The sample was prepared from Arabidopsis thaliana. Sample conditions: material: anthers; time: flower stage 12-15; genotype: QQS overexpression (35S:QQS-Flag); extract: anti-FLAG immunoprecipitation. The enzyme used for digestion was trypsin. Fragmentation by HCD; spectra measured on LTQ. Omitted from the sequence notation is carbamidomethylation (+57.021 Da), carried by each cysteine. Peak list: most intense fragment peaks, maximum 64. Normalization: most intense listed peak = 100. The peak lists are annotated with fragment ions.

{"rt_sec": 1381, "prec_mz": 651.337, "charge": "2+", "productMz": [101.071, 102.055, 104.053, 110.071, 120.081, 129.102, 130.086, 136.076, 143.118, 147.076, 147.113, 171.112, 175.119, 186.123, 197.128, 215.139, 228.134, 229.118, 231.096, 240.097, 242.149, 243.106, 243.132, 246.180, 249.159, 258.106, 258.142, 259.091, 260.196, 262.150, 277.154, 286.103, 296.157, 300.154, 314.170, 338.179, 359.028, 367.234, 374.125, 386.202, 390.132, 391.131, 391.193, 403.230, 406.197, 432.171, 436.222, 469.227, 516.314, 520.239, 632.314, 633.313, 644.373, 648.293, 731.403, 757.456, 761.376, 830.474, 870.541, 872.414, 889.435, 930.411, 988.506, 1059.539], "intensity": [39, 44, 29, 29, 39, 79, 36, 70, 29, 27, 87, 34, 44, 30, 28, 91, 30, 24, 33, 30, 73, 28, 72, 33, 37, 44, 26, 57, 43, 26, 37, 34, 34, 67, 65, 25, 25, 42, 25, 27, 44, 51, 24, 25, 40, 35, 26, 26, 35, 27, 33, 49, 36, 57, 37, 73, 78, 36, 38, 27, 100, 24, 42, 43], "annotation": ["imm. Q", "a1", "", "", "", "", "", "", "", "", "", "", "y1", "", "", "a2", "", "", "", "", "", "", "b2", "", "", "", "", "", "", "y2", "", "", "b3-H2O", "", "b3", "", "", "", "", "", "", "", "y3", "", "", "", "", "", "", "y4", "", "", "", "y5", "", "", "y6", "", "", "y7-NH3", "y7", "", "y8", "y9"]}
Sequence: ELAVQIQEESR (firm, 99%)
Theoretical neutral mass: 1300.6623 Da | Bond coverage: 9 of 10 | Measured neutral mass: 1300.659 Da | Order taken from the database: E1-L2